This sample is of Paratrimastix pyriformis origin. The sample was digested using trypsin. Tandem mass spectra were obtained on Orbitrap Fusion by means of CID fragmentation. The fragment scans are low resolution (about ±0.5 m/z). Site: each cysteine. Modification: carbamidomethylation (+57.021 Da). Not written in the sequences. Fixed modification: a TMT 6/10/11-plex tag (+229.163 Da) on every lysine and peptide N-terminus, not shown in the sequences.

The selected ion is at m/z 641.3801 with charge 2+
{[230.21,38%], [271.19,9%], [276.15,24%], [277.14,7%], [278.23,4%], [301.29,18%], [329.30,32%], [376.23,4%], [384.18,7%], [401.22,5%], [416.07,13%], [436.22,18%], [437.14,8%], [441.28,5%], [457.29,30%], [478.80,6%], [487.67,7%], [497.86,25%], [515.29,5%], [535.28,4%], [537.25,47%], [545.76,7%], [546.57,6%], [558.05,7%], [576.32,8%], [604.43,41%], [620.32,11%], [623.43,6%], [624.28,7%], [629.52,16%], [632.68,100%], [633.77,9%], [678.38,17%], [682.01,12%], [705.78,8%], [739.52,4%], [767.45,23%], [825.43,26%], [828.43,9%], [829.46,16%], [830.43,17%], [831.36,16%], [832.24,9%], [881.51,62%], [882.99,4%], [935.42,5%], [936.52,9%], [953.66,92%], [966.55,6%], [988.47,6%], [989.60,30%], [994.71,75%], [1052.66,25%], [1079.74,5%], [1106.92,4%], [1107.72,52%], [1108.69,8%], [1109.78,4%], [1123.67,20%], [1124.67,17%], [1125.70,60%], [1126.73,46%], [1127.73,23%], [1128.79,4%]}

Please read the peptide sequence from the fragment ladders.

For precursor m/z 641.3801 and charge 2+: neutral mass 1280.746 Da.

The y-ion series, read from the C-terminus, with a start of 19.018 (water plus a proton):
y? 401.22: +382.20 = a gap, left open
y? 515.29: +114.07 = N
y? 678.38: +163.09 = Y
y? 825.43: +147.05 = F
y? 953.66: +128.23 = Q
Subtract the last y ion from the whole peptide (MH+): 328.09 = V with the terminal +229.16

b series | from N-terminus | start H+ (1.007):
b1 329.30: +328.29 = V with the terminal +229.16
b2 457.29: +127.99 = Q
b3 604.43: +147.14 = F
b4 767.45: +163.02 = Y
b5 881.51: +114.06 = N
b6 994.71: +113.20 = L/I
b7 1107.72: +113.01 = L/I
Step from the final b ion to the whole peptide (MH+ - H2O): 156.02 = R

The match is the peptide VQFYNLLR. Its calculated mass is 1280.744 Da. The ladders do not distinguish L from I.

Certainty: almost certain
Explained peaks:
- 632.68: precursor-H2O(2+)
- 953.66: y7
- 994.71: b6
- 881.51: b5
- 1107.72: b7
- 604.43: b3
- 329.30: b1
- 457.29: b2
- 825.43: y6
- 767.45: b4
- 301.29: a1
- 678.38: y5
- 271.19: y2-NH3
- 936.52: y7-NH3
- 1108.69: b7 iso1
- 576.32: a3
- 966.55: a6
- 515.29: y4
- 1079.74: a7
- 401.22: y3
- 739.52: a4